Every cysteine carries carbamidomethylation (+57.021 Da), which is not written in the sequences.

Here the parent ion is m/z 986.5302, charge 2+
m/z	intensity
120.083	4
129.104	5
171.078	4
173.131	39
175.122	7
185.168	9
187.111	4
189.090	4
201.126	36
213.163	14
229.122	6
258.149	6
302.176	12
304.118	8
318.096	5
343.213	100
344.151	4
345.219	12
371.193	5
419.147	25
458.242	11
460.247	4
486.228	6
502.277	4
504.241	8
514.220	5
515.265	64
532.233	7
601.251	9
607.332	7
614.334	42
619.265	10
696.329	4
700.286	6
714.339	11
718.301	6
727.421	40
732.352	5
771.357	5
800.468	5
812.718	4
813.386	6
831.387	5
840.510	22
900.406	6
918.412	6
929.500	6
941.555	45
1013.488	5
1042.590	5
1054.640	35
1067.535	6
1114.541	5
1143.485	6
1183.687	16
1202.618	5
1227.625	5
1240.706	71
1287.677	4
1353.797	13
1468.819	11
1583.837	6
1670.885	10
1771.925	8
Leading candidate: TVTSDDLGELTLLVGDPAR - almost certain, 99%
Calculated mass: 1971.0161 Da
Precursor mass error: +15.1 ppm
Backbone bonds with an ion: 16 of 18
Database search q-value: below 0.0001
Annotation: 343.213 is y(3)+ | 1240.706 is y(12)+ | 515.265 is y(5)+ | 941.555 is y(9)+ | 614.334 is y(6)+ | 727.421 is y(7)+ | 173.131 is a(2)+ | 201.126 is b(2)+ | 1054.640 is y(10)+ | 419.147 is int. TSDD | 840.510 is y(8)+ | 1183.687 is y(11)+ | 213.163 is int. LV | 1353.797 is y(13)+ | 302.176 is b(3)+ | 458.242 is y(4)+ | 1468.819 is y(14)+ | 714.339 is b(7)-H2O+ | 619.265 is b(6)+ | 1670.885 is y(16)+ | 185.168 is int. LV-CO | 601.251 is b(6)-H2O+ | 1771.925 is y(17)+ | 304.118 is int. TSD | 504.241 is b(5)+ | 175.122 is y(1)+ | 1583.837 is y(15)+ | 229.122 is int. DL | 486.228 is b(5)-H2O+ | 900.406 is b(9)-H2O+ | 918.412 is b(9)+ | 771.357 is b(8)-H2O+ | 1114.541 is b(11)-H2O+ | 318.096 is int. SDD | 1227.625 is b(12)-H2O+ | 732.352 is b(7)+ | 1013.488 is b(10)-H2O+ | 189.090 is int. TS | 171.078 is int. TS-H2O | 344.151 is int. DDL

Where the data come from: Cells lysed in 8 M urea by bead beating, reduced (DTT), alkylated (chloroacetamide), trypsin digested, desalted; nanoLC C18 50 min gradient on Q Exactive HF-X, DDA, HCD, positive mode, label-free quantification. Recorded for this sample: material: bacterial cells; medium: meat simulation medium; time: exponential growth phase. Enzyme used for proteolysis: trypsin. Setup: Q Exactive HF-X, HCD.